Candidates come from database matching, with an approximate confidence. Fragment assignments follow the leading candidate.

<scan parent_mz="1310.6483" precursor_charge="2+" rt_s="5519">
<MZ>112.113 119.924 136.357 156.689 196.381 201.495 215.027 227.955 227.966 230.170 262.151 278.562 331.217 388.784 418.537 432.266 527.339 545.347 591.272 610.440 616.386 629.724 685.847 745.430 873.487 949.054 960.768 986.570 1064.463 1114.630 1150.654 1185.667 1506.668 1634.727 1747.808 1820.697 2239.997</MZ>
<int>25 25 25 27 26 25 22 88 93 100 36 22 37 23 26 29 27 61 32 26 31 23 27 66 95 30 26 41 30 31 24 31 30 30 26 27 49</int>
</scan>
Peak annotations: 230.170 tag ion, 873.487 b6, 745.430 b5, 545.347 b3, 986.570 b7, 331.217 b1, 262.151 y2, 591.272 y5, 616.386 b4, 1114.630 b8, 1185.667 b9, 1064.463 y9, 1634.727 y14, 1506.668 y13, 432.266 b2, 527.339 b3-H2O, 1747.808 y15
Match: [TMT6plex]-TTLAEQLQAEIELC[Carbamidomethyl]AEAEESR
Match probability: 0.99
Lower-ranked matches: none
Theoretical neutral mass: 2619.2901 Da
Share of listed intensity explained: 53%
Neutral mass: 2619.282 Da
Order taken from the database: E10-E12, L13-E16, A17-E19, S20-R21

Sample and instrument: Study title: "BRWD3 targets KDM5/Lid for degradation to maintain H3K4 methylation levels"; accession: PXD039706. The sample originates from Drosophila melanogaster. Digestion: trypsin. Spectra were acquired by HCD fragmentation; the instrument was Orbitrap Fusion.